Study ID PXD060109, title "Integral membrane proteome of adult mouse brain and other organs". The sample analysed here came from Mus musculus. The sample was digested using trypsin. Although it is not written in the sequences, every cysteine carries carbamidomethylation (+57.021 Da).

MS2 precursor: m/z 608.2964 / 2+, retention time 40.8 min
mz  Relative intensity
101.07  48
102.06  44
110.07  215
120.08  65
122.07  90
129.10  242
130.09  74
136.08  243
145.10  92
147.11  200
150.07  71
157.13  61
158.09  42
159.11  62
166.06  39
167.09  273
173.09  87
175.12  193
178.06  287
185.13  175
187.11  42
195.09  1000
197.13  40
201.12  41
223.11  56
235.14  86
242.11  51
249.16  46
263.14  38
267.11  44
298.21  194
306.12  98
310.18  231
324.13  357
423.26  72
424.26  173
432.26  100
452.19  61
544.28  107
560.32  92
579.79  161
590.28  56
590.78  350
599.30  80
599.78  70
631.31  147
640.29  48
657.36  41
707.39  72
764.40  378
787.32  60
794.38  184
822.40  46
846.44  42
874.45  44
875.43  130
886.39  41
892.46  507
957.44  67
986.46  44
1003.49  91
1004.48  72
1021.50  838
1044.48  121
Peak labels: y1 +R 175.12; y4 +GSL 432.26; y5 +Q 560.32; y6 +F 707.39; y7 +G 764.40; y8 +Q 892.46; y9 +E 1021.50; y10 2+ +H 579.79; b2 +GH 195.09; b3 +E 324.13; b4 +Q 452.19; y1-NH3 158.09; y8-H2O 874.45; y8-NH3 875.43; y9-H2O 1003.49; y9-NH3 1004.48; b3-H2O 306.12; a2 167.09; prec-NH3 2+ 599.78; SL internal 201.12; HE internal 267.11; immonium Q 101.07; immonium E 102.06; immonium H 110.07; immonium F 120.08
Call: GHEQGFQGSLR, 99%
PTMs: none
Molecular formula: C51H78N18O17
Precursor error: -0.8 ppm
Cleavages seen: 8 of 10
Measured neutral mass: 1214.578 Da
Likely also present: TASYYSPSGQR/2 at m/z 608.78, with b2 173.09; y5 544.28; y6 631.31; y7 794.38; y9 1044.48